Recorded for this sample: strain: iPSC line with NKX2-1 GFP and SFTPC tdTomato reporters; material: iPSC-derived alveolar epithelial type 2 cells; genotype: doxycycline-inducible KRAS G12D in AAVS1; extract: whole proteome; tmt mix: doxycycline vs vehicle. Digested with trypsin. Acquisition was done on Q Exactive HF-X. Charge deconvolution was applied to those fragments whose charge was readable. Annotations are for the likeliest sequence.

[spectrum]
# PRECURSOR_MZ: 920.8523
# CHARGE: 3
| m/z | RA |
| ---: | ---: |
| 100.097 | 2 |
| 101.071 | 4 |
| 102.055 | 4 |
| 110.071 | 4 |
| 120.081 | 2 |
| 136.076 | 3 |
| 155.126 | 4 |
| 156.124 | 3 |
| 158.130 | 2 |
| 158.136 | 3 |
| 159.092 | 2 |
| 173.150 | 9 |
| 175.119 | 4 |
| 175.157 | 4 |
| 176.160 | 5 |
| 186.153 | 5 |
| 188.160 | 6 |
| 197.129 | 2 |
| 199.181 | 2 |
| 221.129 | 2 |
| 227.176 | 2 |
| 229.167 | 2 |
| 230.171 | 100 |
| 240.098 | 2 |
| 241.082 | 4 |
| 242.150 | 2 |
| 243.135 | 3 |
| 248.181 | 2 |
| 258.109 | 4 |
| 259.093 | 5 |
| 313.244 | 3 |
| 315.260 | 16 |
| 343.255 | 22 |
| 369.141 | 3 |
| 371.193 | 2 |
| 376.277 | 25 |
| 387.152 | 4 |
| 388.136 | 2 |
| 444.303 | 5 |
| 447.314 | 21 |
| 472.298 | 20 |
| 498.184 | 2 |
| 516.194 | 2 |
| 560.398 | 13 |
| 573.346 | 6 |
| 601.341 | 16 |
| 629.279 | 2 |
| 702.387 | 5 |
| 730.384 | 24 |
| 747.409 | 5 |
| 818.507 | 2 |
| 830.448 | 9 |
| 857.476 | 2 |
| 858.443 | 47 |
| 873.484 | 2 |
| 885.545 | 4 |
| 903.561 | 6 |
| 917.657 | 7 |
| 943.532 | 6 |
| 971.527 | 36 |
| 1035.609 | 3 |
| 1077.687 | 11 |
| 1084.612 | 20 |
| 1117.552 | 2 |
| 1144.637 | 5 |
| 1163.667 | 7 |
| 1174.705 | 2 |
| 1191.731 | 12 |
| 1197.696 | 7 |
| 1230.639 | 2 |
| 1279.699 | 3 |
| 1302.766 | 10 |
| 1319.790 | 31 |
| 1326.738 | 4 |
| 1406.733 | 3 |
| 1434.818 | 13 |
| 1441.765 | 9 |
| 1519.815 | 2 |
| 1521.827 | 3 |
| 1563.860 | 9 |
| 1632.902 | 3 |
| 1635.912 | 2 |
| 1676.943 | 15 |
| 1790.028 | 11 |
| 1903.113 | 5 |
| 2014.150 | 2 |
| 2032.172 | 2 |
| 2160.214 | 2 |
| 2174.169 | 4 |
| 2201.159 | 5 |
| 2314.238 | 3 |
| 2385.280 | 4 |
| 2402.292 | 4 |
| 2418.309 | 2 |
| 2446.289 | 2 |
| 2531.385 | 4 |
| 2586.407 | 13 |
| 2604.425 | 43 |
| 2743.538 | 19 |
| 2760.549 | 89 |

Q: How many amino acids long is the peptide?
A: Residue count: 17.

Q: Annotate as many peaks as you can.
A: y_1 +K(+229.16) = 376.277; y_2 +A = 447.314; y_3 +L = 560.398; y_4 +K(+229.16) = 917.657; y_5 +C(+57.02) = 1077.687; y_6 +N = 1191.731; y_7 +Q = 1319.790; y_8 +D = 1434.818; y_9 +E = 1563.860; y_10 +L = 1676.943; y_11 +I = 1790.028; y_12 +I = 1903.113; y_14 +EQ = 2160.214; y_16 +EE = 2418.309; b_1 +(+229.16)-L = 343.255; b_2 +E = 472.298; b_3 +E = 601.341; b_4 +E = 730.384; b_5 +Q = 858.443; b_6 +I = 971.527; b_7 +I = 1084.612; b_8 +L = 1197.696; b_9 +E = 1326.738; b_10 +D = 1441.765; b_14 = 2201.159; b_15 +L = 2314.238; b_16 +A = 2385.280; y_6-NH3 = 1174.705; y_7-NH3 = 1302.766; y_13-NH3 = 2014.150; a_1 = 315.260; a_2 = 444.303; a_3 = 573.346; a_4 = 702.387; a_5 = 830.448; a_6 = 943.532; p = 2760.549; II-CO internal = 199.181; II internal = 227.176; EQ-H2O internal = 240.098; EE-H2O internal = 241.082; QI internal = 242.150; LE internal = 243.135; EQ internal = 258.109; EE internal = 259.093; EEQ-H2O internal = 369.141; EQI internal = 371.193; EEQ internal = 387.152; EEE internal = 388.136; EEEQ internal = 516.194; immonium Q = 101.071; immonium E = 102.055; tag ion = 230.171

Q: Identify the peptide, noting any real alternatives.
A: (+229.16)-LEEEQIILEDQNC(+57.02)K(+229.16)LAK(+229.16) (very high)